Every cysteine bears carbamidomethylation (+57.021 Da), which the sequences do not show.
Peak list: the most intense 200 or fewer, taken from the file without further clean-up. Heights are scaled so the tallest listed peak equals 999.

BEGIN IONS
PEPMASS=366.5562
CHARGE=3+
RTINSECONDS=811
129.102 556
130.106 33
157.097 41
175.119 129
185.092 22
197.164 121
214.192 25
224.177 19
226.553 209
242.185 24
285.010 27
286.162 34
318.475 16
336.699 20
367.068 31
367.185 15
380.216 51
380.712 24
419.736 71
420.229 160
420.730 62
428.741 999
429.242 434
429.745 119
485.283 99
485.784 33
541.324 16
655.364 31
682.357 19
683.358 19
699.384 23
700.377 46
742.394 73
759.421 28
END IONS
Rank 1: KIPSNNLRR [firm]
PTMs: none
Monoisotopic mass: 1096.6465 Da
Mass error: +0.2 ppm
Explained intensity: 69%
Bond coverage: 5 of 8
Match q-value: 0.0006
Ions assigned: int. PS-CO (157.097) | y1 (175.119) | int. PS (185.092) | a2 (214.192) | b2-H2O (224.177) | b2 (242.185) | y7+++ (286.162) | y5++ (336.699) | y6++ (380.216) | y7-H2O++ (419.736) | y7-NH3++ (420.229) | y7-NH3++ isotope (420.730) | y7++ (428.741) | y7++ isotope (429.242) | y7++ 2nd isotope (429.745) | y8++ (485.283) | y8++ isotope (485.784) | y4-NH3 (541.324) | y5-NH3 (655.364) | y6-NH3 (742.394) | y6 (759.421)

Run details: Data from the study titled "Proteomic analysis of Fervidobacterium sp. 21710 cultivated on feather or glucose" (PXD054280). Sample conditions: organism: Fervidobacterium sp; strain: DSM 21710; genome: CP126500. Peptides were generated by digestion with trypsin. The mass spectrometer used for acquisition was Orbitrap Exploris 480.